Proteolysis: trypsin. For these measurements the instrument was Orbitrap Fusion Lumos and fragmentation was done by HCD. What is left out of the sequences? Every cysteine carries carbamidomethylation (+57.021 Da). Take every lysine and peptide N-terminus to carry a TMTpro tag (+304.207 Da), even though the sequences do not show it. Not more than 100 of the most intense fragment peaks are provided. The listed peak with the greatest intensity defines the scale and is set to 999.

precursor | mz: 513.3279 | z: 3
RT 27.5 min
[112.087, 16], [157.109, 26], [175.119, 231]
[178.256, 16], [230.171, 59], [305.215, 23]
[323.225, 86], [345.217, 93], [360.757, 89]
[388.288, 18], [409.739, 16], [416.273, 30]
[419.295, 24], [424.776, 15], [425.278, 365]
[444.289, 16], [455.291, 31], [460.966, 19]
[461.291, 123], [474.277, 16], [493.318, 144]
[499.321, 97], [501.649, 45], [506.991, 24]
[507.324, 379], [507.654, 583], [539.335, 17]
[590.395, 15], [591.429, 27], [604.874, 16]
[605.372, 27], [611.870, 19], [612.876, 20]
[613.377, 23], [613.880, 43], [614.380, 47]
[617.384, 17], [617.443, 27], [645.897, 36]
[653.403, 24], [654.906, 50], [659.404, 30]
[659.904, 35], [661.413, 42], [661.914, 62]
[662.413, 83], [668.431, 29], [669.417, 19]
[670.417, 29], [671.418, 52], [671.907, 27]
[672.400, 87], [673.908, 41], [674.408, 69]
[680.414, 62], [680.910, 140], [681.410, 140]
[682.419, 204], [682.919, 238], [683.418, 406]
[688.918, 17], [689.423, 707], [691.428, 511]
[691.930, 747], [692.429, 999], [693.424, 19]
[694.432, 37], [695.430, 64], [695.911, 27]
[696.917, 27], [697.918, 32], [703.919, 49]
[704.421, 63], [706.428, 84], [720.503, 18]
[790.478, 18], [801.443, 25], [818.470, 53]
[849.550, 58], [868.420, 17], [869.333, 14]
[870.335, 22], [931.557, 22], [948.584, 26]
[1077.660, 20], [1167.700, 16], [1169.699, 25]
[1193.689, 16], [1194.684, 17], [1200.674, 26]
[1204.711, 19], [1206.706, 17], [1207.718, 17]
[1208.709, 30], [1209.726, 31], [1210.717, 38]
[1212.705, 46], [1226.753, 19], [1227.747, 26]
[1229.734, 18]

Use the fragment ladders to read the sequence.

With a charge of 3+, the precursor at m/z 513.3279 amounts to 1536.962 Da as a neutral molecule.

y series, C-terminal residue first, counted from water plus a proton (19.018):
y1 175.119: +156.101 = R
y3 720.503: +545.384 = a gap consistent with K(+304.21) + L/I
y4 849.550: +129.047 = E
y6 1077.660: +228.110 = a gap consistent with D + L/I, or E + V, or M + P
What is left from the last y ion to MH+: 460.31 = R with the terminal +304.21

b series | from N-terminus | start H+ (1.007):
b(n) 689.423: +688.416 = a gap, left open
b(n) 818.470: +129.047 = E
b(n) 931.557: +113.087 = L/I
Remaining mass between the last b ion and MH+ - H2O: 588.40 = a gap consistent with K(+304.21) + R

The complement of y 175.119 lies 432.30 from b 931.557: K(+304.21)

Sequence with mass gaps: R(228.110 Da)ELKR. Leu and Ile weigh the same, so both are written L.

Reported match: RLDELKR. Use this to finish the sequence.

Gap 228.110 -> LD (228.111)
Total: 1536.960 Da calculated, 1536.962 Da from the precursor.

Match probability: 0.95
What each peak is:
ion	m/z
imm(R-NH3)	112.087
y1-H2O	157.109
y1	175.119
intact tag	305.215
b3++	345.217
y3++	360.757
b4++	409.739
y4-H2O++	416.273
y4++	425.278
y5-NH3++	474.277
precursor-H2O+++	507.324
precursor-NH3+++	507.654
y6++	539.335
y2-NH3	590.395
b3-H2O	671.418
b3-NH3	672.400
b3	689.423
y3	720.503
a4	790.478
b4-NH3	801.443
b4	818.470
y4	849.550
b5	931.557
y6	1077.660